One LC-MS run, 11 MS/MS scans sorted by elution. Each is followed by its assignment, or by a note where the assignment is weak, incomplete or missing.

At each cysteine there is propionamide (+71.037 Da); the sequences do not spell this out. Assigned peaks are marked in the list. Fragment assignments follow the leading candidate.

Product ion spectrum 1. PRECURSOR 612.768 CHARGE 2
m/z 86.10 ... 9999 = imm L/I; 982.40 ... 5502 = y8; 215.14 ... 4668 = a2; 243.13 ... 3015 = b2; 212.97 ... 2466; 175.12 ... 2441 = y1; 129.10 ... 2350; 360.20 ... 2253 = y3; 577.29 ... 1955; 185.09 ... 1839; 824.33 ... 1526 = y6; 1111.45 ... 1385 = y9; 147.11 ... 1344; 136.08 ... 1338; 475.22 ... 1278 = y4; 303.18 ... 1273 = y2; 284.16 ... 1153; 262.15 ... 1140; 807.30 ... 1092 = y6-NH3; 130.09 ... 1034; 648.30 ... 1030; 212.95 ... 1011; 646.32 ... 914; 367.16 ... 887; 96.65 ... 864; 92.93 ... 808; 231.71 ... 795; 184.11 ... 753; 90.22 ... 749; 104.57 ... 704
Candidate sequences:
#1 IESAW(diox)MDGQR: moderate
#2 IESAWM(diox)DGQR: very weak
Positional isomers that this scan does not fully resolve.
Protein's organism: Bos taurus | Neutral mass: 1223.521 Da

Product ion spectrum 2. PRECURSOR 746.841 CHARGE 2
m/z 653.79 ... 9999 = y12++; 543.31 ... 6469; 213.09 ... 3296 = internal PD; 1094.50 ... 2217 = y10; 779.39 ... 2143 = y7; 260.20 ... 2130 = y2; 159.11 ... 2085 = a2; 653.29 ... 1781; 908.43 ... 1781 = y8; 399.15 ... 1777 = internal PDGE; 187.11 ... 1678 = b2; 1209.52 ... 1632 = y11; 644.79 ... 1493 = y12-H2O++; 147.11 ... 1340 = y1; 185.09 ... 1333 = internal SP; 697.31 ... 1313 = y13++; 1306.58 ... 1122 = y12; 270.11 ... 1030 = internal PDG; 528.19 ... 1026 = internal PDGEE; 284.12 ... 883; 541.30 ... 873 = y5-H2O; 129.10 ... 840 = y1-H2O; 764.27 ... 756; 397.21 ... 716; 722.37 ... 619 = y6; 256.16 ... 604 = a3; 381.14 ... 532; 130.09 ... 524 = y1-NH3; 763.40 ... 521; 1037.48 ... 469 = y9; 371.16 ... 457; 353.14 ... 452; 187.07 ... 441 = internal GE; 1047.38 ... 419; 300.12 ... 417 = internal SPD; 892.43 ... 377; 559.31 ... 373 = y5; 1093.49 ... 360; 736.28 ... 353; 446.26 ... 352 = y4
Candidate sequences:
#1 VSPDGEEGYP(ox)GELK: moderate
Neutral mass: 1491.667 Da

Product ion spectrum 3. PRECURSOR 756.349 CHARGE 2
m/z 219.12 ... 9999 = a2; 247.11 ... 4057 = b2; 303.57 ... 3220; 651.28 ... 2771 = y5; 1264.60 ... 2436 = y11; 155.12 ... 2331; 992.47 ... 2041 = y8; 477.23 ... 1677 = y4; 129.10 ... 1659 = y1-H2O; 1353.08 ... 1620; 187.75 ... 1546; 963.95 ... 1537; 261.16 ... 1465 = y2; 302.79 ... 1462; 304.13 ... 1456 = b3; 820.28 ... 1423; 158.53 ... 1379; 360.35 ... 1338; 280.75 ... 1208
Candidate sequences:
#1 M(ox)VGSQDILCSENK as its M+1 isotope: very strong
Formula: C60H103N17O24S2 | Theoretical neutral mass: 1509.6803 Da | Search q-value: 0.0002 | Protein's organism: Bos taurus | Neutral mass: 1510.683 Da (M+1 peak)

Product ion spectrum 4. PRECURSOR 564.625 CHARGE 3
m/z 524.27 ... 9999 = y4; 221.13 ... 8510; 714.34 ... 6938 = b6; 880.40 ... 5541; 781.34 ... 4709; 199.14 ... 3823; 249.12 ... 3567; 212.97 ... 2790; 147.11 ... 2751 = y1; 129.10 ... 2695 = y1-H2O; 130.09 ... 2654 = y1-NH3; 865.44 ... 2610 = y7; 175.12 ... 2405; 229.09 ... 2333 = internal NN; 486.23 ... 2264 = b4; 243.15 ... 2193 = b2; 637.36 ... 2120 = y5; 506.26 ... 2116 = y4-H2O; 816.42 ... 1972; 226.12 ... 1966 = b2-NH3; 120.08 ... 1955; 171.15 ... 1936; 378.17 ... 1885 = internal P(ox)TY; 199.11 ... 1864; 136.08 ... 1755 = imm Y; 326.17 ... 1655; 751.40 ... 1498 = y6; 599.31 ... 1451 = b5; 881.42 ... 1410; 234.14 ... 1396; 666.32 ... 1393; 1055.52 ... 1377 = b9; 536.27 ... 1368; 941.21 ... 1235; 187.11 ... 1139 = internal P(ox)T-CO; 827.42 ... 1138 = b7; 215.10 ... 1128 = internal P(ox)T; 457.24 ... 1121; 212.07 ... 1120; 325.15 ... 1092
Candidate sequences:
#1 NKQDLDINNIP(ox)TYK: moderate
Neutral mass: 1690.853 Da

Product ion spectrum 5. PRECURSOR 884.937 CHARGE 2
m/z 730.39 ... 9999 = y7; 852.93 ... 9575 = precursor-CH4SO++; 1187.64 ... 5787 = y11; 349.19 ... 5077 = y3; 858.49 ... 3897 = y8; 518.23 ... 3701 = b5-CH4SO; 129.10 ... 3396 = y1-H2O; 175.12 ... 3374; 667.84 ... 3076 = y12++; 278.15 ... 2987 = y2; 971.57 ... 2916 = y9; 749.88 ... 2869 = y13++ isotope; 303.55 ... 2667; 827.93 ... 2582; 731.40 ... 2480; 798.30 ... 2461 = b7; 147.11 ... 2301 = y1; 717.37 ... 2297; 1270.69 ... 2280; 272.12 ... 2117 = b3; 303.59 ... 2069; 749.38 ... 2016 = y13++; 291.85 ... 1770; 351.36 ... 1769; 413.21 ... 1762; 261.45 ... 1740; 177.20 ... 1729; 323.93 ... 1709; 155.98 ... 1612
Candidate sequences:
#1 N(deam)GVYM(ox)TDIKPQGVAMK: strong
Formula: C76H125N19O25S2 | Theoretical neutral mass: 1767.8535 Da | Protein's organism: Bos taurus | Neutral mass: 1767.859 Da

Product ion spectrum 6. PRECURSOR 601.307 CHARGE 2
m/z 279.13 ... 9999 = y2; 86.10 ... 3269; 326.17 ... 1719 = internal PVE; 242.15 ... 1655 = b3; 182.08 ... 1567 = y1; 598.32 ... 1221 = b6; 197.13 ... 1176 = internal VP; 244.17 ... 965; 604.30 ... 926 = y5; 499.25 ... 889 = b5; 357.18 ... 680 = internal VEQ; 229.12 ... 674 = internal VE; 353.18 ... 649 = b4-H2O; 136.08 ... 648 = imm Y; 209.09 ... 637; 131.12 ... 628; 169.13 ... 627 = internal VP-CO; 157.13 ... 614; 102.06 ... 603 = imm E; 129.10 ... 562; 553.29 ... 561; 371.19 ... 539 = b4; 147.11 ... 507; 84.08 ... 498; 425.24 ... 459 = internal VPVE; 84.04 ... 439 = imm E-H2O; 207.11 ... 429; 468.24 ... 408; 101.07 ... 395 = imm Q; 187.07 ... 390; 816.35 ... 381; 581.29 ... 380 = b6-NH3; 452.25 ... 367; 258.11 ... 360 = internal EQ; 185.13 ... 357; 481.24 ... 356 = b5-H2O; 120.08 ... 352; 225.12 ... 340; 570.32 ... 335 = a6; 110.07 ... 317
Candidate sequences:
#1 AAVEQVPVEPY: very strong
Formula: C55H84N12O18 | Theoretical neutral mass: 1200.6027 Da | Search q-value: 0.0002 | Protein's organism: Bos taurus | Neutral mass: 1200.599 Da | Peptide ends: one end was not made by the enzyme

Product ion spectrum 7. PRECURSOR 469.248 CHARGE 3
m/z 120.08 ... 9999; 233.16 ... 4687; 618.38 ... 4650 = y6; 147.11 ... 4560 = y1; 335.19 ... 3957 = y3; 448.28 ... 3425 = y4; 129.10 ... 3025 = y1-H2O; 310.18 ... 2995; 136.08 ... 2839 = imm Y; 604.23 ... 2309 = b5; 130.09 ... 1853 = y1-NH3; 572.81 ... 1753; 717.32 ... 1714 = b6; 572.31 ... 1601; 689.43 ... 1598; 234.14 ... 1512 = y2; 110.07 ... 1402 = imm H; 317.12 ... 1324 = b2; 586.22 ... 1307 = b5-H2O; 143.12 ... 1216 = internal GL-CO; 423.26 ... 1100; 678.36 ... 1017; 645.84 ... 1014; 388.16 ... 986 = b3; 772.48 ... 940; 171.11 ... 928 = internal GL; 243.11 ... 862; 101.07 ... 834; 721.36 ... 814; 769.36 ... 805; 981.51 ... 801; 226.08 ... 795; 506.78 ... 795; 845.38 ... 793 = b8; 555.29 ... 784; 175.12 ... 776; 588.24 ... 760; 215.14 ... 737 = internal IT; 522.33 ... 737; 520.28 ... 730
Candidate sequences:
#1 YH(ox)ASELAGLITSK: moderate
Neutral mass: 1404.722 Da

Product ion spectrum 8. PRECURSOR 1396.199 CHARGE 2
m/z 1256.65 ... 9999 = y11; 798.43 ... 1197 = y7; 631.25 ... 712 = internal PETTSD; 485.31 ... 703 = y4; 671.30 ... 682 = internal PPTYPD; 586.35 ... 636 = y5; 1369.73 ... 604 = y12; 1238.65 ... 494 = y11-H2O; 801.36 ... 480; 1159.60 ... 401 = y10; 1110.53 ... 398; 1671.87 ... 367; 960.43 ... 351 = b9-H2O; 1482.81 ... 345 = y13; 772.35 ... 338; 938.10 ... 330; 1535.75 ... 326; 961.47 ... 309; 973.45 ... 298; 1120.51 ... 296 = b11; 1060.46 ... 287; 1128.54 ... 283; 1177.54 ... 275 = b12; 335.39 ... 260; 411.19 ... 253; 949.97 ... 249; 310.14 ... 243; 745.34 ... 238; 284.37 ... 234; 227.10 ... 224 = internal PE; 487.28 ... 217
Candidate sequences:
#1 FTPETTSDVAAGMLIPPTYPDTPIQK as its M+1 isotope: strong
Formula: C126H196N28O41S | Theoretical neutral mass: 2789.3833 Da | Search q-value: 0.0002 | Protein's organism: Bos taurus | Neutral mass: 2790.383 Da (M+1 peak)

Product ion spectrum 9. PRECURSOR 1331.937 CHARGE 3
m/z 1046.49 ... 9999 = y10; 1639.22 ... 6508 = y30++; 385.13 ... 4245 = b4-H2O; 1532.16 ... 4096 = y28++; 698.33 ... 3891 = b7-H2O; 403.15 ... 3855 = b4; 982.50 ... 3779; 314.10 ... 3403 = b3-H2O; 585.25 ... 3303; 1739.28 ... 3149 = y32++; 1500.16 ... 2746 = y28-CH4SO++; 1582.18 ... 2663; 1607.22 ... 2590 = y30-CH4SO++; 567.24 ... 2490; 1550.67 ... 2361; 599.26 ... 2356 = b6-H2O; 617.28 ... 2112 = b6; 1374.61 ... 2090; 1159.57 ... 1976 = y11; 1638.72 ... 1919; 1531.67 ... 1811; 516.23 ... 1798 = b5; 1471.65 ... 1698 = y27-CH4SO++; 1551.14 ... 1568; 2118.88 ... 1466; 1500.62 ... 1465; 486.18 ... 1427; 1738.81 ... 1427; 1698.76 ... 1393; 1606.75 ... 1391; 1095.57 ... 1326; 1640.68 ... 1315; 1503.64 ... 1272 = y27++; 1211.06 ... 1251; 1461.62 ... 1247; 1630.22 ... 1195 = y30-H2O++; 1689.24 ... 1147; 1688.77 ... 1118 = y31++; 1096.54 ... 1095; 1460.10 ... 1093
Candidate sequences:
#1 DESAITVLTGSGDYYCSGNDLTN(deam)FTHLPAGGLEEM(ox)AR as its M+1 isotope: weak
#2 DESAITVLTGSGDYYCSGN(deam)DLTNFTHLPAGGLEEM(ox)AR as its M+1 isotope: weak
Protein's organism: Bos taurus | Neutral mass: 3992.789 Da (M+1 peak)

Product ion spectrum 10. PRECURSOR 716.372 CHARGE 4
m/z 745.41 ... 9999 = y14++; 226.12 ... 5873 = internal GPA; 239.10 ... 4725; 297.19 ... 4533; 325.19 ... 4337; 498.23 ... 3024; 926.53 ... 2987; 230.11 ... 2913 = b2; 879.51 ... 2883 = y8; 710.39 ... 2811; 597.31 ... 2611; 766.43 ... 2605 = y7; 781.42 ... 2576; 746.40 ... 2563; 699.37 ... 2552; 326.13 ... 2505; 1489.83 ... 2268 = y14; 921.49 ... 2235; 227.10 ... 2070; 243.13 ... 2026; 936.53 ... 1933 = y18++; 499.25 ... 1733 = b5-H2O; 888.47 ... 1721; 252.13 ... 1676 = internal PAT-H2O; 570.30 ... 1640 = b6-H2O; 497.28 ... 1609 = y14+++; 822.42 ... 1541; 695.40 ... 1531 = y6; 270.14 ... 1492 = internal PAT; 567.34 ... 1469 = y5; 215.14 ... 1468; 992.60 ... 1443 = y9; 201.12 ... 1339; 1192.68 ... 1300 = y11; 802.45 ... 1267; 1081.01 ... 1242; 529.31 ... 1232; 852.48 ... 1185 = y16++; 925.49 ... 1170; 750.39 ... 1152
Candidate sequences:
#1 TQTSVASEEGPATLPEAEALLAQHAALR as its M+1 isotope: strong
Formula: C122H201N35O44 | Theoretical neutral mass: 2860.4567 Da | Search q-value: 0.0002 | Protein's organism: Bos taurus | Neutral mass: 2861.459 Da (M+1 peak)

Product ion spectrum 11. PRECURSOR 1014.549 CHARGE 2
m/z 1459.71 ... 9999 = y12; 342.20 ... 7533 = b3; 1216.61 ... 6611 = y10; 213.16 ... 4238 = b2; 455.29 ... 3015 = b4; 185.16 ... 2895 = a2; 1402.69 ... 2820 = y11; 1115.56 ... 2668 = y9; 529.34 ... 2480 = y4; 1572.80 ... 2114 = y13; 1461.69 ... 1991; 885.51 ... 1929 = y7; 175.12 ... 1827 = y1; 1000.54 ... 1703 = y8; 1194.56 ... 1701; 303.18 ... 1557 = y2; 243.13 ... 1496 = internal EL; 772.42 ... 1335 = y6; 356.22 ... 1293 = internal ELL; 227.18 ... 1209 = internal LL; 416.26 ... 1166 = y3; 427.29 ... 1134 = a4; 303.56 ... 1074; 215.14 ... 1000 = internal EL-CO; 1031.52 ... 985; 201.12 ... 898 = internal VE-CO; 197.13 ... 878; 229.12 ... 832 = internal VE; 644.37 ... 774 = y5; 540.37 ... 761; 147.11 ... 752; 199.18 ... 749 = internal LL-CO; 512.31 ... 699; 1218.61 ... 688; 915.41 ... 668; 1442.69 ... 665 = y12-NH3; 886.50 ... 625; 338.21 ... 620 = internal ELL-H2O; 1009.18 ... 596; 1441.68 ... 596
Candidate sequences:
#1 LVELLGWTDDIQDLIQR as its M+1 isotope: very strong
Formula: C91H147N23O29 | Theoretical neutral mass: 2026.0735 Da | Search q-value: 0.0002 | Protein's organism: Bos taurus | Neutral mass: 2027.083 Da (M+1 peak)

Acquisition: Organism: Bos taurus. Sample conditions: strain: German Holstein; material: kidney cortex and medulla; medium: total mixed ration, 15% crude protein. Cleavage enzyme: trypsin. Measured on Q Exactive HF.